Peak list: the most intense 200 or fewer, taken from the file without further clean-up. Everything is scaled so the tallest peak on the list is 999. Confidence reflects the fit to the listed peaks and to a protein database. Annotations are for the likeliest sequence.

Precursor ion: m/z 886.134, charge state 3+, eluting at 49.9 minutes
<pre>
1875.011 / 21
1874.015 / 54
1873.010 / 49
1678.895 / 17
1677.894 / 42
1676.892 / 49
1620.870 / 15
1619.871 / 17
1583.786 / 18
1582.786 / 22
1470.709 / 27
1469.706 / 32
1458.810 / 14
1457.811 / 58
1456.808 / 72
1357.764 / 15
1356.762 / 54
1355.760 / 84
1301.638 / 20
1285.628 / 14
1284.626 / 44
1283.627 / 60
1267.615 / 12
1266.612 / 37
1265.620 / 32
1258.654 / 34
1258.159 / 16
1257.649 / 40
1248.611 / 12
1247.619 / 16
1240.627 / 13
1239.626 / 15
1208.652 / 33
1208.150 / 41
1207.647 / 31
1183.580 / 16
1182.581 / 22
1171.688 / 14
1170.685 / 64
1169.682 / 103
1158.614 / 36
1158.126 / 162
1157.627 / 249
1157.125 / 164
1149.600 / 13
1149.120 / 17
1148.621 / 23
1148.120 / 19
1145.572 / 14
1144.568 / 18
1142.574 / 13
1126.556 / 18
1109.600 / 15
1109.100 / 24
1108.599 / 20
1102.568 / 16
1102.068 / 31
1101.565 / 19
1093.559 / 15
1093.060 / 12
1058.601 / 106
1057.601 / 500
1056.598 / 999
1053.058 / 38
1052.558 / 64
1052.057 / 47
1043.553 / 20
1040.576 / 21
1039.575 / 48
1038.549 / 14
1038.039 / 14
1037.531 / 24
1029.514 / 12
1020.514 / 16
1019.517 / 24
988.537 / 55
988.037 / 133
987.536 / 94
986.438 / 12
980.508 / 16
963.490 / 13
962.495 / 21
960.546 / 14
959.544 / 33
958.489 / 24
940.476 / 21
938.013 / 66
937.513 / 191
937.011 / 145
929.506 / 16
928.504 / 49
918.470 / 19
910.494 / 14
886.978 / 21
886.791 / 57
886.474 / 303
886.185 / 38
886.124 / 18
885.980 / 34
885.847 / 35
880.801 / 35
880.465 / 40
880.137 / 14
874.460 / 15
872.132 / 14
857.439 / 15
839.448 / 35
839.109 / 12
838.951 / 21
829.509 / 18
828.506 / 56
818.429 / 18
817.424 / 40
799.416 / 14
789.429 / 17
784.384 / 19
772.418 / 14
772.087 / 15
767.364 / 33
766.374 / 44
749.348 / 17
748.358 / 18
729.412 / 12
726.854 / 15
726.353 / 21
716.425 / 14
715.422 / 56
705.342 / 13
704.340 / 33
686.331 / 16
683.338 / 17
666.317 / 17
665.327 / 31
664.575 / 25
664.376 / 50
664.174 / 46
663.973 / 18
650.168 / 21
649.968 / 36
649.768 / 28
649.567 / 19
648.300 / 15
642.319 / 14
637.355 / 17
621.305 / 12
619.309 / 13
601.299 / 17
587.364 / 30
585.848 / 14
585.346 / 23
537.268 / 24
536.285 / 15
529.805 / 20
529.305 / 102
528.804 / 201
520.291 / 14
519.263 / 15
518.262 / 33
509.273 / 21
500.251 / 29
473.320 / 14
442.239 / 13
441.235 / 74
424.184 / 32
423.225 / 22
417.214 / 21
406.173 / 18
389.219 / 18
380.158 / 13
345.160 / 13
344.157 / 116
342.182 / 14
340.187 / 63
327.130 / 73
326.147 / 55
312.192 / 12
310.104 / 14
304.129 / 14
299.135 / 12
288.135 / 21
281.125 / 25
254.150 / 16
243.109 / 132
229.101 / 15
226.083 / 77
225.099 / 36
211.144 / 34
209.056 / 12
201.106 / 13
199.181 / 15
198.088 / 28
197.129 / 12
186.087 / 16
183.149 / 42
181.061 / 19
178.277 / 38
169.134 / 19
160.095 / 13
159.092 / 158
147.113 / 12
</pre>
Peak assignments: [(147.11, "y(1) +K"), (473.32, "y(4) +GRL"), (587.36, "y(5) +N"), (715.42, "y(6) +Q"), (828.51, "y(7) +L"), (959.54, "y(8) +M"), (1056.60, "y(9) +P"), (528.80, "y(9) 2+"), (1169.68, "y(10) +I"), (585.35, "y(10) 2+"), (1355.76, "y(11) +W"), (1456.81, "y(12) +T"), (1619.87, "y(13) +Y"), (1676.89, "y(14) +G"), (838.95, "y(14) 2+"), (1873.01, "y(16) +PV"), (937.01, "y(16) 2+"), (987.54, "y(17) 2+ +T"), (1052.06, "y(18) 2+ +E"), (1108.60, "y(19) 2+ +L"), (1157.13, "y(20) 2+ +P"), (1207.65, "y(21) 2+ +T"), (243.11, "b(2) +QN"), (344.16, "b(3) +T"), (683.34, "b(6) +PLE"), (784.38, "b(7) +T"), (980.51, "b(9) +PV"), (1037.53, "b(10) +G"), (1301.64, "b(12) +YT"), (1039.58, "y(9)-NH3"), (520.29, "y(9)-NH3 2+"), (928.50, "y(16)-NH3 2+"), (1043.55, "y(18)-NH3 2+"), (1148.12, "y(20)-H2O 2+"), (225.10, "b(2)-H2O"), (226.08, "b(2)-NH3"), (326.15, "b(3)-H2O"), (327.13, "b(3)-NH3"), (424.18, "b(4)-NH3"), (536.29, "b(5)-H2O"), (537.27, "b(5)-NH3"), (665.33, "b(6)-H2O"), (766.37, "b(7)-H2O"), (767.36, "b(7)-NH3"), (962.50, "b(9)-H2O"), (1019.52, "b(10)-H2O"), (1182.58, "b(11)-H2O"), (1283.63, "b(12)-H2O"), (1469.71, "b(13)-H2O"), (1582.79, "b(14)-H2O"), (880.14, "precursor-H2O 3+"), (880.47, "precursor-NH3 3+"), (169.13, "int(PV-CO)"), (183.15, "int(PL-CO)"), (197.13, "int(PV)"), (201.11, "int(PM-CO)"), (211.14, "int(PL)"), (229.10, "int(PM)"), (254.15, "int(PVG)"), (288.14, "int(TW)"), (312.19, "int(TPL)"), (340.19, "int(PLE)"), (342.18, "int(IPM)"), (417.21, "int(PVGY)"), (441.24, "int(TPLE)"), (518.26, "int(PVGYT)"), (637.36, "int(PLETPV)"), (704.34, "int(PVGYTW)"), (159.09, "W immonium"), (160.10, "W immonium isotope"), (345.16, "b(3) isotope"), (442.24, "int(TPLE) isotope"), (519.26, "int(PVGYT) isotope"), (529.31, "y(9) 2+ isotope"), (529.81, "y(9) 2+ 2nd isotope"), (585.85, "y(10) 2+ isotope"), (705.34, "int(PVGYTW) isotope"), (716.43, "y(6) isotope"), (829.51, "y(7) isotope"), (839.45, "y(14) 2+ isotope"), (880.80, "precursor-NH3 3+ isotope"), (937.51, "y(16) 2+ isotope"), (938.01, "y(16) 2+ 2nd isotope"), (960.55, "y(8) isotope"), (963.49, "b(9)-H2O isotope"), (988.04, "y(17) 2+ isotope"), (988.54, "y(17) 2+ 2nd isotope"), (1020.51, "b(10)-H2O isotope"), (1040.58, "y(9)-NH3 isotope"), (1052.56, "y(18) 2+ isotope"), (1053.06, "y(18) 2+ 2nd isotope"), (1057.60, "y(9) isotope"), (1058.60, "y(9) 2nd isotope"), (1109.10, "y(19) 2+ isotope"), (1109.60, "y(19) 2+ 2nd isotope"), (1148.62, "y(20)-H2O 2+ isotope"), (1149.12, "y(20)-H2O 2+ 2nd isotope"), (1157.63, "y(20) 2+ isotope"), (1158.13, "y(20) 2+ 2nd isotope"), (1170.69, "y(10) isotope"), (1171.69, "y(10) 2nd isotope"), (1183.58, "b(11)-H2O isotope"), (1208.15, "y(21) 2+ isotope"), (1208.65, "y(21) 2+ 2nd isotope"), (1284.63, "b(12)-H2O isotope"), (1285.63, "b(12)-H2O 2nd isotope"), (1356.76, "y(11) isotope"), (1357.76, "y(11) 2nd isotope"), (1457.81, "y(12) isotope"), (1458.81, "y(12) 2nd isotope"), (1470.71, "b(13)-H2O isotope"), (1583.79, "b(14)-H2O isotope"), (1620.87, "y(13) isotope"), (1677.89, "y(14) isotope"), (1678.90, "y(14) 2nd isotope"), (1874.02, "y(16) isotope"), (1875.01, "y(16) 2nd isotope")]
Proposed sequence: QNTPLETPVGYTWIPMLQNGRLK
Certainty: high
Mods: none
Monoisotopic mass: 2655.3843 Da
Intensity explained: 77%
Cleavages seen: 18 of 22
Measured neutral mass: 2655.380 Da
Residues whose order the peaks leave open: Q1-N2, P8-V9, G20-L22

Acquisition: Species listed for the study: Homo sapiens and Mus musculus. The sample: genotype: JMJD5 catalytically dead mutant. The protease used was trypsin. The instrument was Orbitrap Fusion Lumos, and the fragmentation method was HCD.